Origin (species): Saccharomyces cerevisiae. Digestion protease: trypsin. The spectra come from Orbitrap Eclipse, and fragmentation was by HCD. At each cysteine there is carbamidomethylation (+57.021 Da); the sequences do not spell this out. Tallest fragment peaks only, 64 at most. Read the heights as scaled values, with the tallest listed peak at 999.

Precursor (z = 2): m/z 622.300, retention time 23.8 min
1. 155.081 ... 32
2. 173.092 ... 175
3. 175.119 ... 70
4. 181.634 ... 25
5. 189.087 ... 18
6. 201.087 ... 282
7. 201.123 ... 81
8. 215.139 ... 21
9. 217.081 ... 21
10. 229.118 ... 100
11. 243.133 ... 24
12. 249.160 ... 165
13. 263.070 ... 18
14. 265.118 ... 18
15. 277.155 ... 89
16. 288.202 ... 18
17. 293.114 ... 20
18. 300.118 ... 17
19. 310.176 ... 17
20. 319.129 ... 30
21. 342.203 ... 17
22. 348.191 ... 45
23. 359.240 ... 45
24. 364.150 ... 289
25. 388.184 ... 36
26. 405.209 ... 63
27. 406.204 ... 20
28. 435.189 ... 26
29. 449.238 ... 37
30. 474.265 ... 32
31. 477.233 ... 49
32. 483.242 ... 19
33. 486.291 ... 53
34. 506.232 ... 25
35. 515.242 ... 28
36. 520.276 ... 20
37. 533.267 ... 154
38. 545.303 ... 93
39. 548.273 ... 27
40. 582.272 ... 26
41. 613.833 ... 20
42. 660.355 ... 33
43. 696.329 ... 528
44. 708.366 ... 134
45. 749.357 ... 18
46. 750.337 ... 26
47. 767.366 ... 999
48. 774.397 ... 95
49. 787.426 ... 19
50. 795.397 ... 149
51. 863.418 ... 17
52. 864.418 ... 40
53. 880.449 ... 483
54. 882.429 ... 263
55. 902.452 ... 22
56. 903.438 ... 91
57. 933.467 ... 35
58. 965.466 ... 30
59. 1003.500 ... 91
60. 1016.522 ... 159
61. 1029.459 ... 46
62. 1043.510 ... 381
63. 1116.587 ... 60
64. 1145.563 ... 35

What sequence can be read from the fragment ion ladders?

Precursor at m/z 622.300 and 2+, hence neutral mass 1242.585 Da.

Series: y; read from: C-terminus; start: water plus a proton (19.018):
y1 175.119: +156.101 = R
y3 405.209: +230.090 = a gap, perhaps E + T, or M + V
y4 533.267: +128.058 = Q
y5 696.329: +163.062 = Y
y6 767.366: +71.037 = A
y7 880.449: +113.083 = L/I
y8 1043.510: +163.061 = Y
Subtracting the last y ion from MH+: 200.08 = a gap, perhaps A + E

Stepping through the b ions from the N-terminus, beginning from a proton (1.007):
b2 201.087: +200.080 = a gap, perhaps A + E
b3 364.150: +163.063 = Y
b4 477.233: +113.083 = L/I
b5 548.273: +71.040 = A

Sequence with mass gaps: (200.080 Da)YLAYQ(230.090 Da)R. Mass does not tell L from I, so L stands for either.

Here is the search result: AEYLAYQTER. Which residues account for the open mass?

200.080 = AE (calculated 200.080)
230.090 = TE (calculated 230.090)
Total: 1242.588 Da calculated, 1242.585 Da from the precursor.

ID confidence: 99%
Marked peaks: 767.366 y6, 696.329 y5, 880.449 y7, 1043.510 y8, 364.150 b3, 201.087 b2, 173.092 a2, 249.160 internal YL-CO, 533.267 y4, 277.155 internal YL, 175.119 y1, 405.209 y3, 477.233 b4, 348.191 internal YLA, 449.238 a4, 388.184 y3-NH3, 548.273 b5, 750.337 y6-NH3, 520.276 a5, 293.114 internal EY, 749.357 y6-H2O, 265.118 internal EY-CO, 863.418 y7-NH3